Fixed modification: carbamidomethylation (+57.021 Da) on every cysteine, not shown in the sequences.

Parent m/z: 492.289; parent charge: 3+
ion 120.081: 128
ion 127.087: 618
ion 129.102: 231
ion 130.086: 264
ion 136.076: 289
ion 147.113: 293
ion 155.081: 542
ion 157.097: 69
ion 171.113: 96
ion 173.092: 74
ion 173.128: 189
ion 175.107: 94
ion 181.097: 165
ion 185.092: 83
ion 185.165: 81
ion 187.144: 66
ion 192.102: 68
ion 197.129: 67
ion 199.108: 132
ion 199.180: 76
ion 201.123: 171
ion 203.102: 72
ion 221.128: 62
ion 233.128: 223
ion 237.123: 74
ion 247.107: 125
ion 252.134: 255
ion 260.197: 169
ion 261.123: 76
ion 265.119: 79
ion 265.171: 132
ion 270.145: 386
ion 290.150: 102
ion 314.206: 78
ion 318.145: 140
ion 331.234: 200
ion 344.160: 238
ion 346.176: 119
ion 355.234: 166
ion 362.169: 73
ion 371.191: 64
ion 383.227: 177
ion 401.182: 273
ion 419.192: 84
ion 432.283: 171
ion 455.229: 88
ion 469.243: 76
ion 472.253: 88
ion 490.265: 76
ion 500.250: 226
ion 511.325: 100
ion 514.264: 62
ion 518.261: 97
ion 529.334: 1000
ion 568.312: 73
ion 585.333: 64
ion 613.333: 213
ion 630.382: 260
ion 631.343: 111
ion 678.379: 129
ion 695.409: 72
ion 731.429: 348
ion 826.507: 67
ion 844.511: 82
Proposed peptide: GPYTVLLTTPTALK (99%)
PTMs: none
Chemical formula: C69H115N15O20
Theoretical neutral mass: 1473.8443 Da
Share of listed intensity explained: 85%
Neutral mass: 1473.845 Da
Annotated peaks:
ion 120.081: 128 ?
ion 127.087: 618 a2
ion 129.102: 231 y1-H2O
ion 130.086: 264 y1-NH3
ion 136.076: 289 imm(Y)
ion 147.113: 293 y1
ion 155.081: 542 b2
ion 157.097: 69 ?
ion 171.113: 96 int(TP-CO)
ion 173.092: 74 int(TA)
ion 173.128: 189 int(TV-CO)
ion 175.107: 94 int(TT-CO)
ion 181.097: 165 int(TP-H2O)
ion 185.092: 83 int(TT-H2O)
ion 185.165: 81 ?
ion 187.144: 66 ?
ion 192.102: 68 ?
ion 197.129: 67 ?
ion 199.108: 132 int(TP)
ion 199.180: 76 ?
ion 201.123: 171 int(TV)
ion 203.102: 72 int(TT)
ion 221.128: 62 ?
ion 233.128: 223 int(PY-CO)
ion 237.123: 74 int(YT-CO)
ion 247.107: 125 int(YT-H2O)
ion 252.134: 255 int(PTA-H2O)
ion 260.197: 169 y2
ion 261.123: 76 int(PY)
ion 265.119: 79 int(YT)
ion 265.171: 132 y5(2+)
ion 270.145: 386 int(PTA)
ion 290.150: 102 a3
ion 314.206: 78 y3-NH3
ion 318.145: 140 b3
ion 331.234: 200 y3
ion 344.160: 238 int(PYT-H2O)
ion 346.176: 119 ?
ion 355.234: 166 ?
ion 362.169: 73 int(PYT)
ion 371.191: 64 int(TPTA)
ion 383.227: 177 int(PTAL)
ion 401.182: 273 b4-H2O
ion 419.192: 84 b4
ion 432.283: 171 y4
ion 455.229: 88 ?
ion 469.243: 76 ?
ion 472.253: 88 ?
ion 490.265: 76 a5
ion 500.250: 226 b5-H2O
ion 511.325: 100 y5-H2O
ion 514.264: 62 ?
ion 518.261: 97 b5
ion 529.334: 1000 y5
ion 568.312: 73 ?
ion 585.333: 64 ?
ion 613.333: 213 b6-H2O
ion 630.382: 260 y6
ion 631.343: 111 b6
ion 678.379: 129 ?
ion 695.409: 72 ?
ion 731.429: 348 y7
ion 826.507: 67 y8-H2O
ion 844.511: 82 y8

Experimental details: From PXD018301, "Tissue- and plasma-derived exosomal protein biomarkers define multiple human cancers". Species in the dataset: Homo sapiens and Mus musculus. Sample conditions: strain: Pan02 (pancreatic cancer cell line); material: exosomes from cell culture supernatant; extract: sequential ultracentrifugation, tryptic digest. The peptides result from digestion with trypsin. Fragmentation mode: HCD.